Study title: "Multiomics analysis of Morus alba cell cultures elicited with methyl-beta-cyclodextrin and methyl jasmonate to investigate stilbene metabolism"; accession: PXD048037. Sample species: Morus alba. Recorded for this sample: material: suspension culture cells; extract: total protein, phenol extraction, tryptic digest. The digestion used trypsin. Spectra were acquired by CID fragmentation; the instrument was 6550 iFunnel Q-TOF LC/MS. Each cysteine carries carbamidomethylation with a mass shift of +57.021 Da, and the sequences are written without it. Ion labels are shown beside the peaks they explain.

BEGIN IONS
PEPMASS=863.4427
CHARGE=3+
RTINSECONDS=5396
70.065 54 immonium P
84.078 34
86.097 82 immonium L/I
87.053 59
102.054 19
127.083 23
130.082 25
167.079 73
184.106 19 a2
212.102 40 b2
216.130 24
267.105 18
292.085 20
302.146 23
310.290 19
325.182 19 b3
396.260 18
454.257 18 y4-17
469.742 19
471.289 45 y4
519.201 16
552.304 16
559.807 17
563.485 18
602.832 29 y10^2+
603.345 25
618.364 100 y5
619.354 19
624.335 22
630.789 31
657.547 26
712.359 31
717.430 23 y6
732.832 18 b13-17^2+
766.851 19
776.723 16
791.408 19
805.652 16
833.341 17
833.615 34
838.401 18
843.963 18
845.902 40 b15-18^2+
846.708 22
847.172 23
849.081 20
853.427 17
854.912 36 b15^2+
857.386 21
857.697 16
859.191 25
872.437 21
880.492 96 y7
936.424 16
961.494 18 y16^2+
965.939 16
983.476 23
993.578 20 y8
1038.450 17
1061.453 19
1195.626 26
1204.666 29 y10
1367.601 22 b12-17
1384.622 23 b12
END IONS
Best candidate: [+43.0058]-APLIDNPDFKDDPNLYVFPNLK (prob. 0.25) or something unlisted (prob. 0.75)
Neutral mass: 2587.306 Da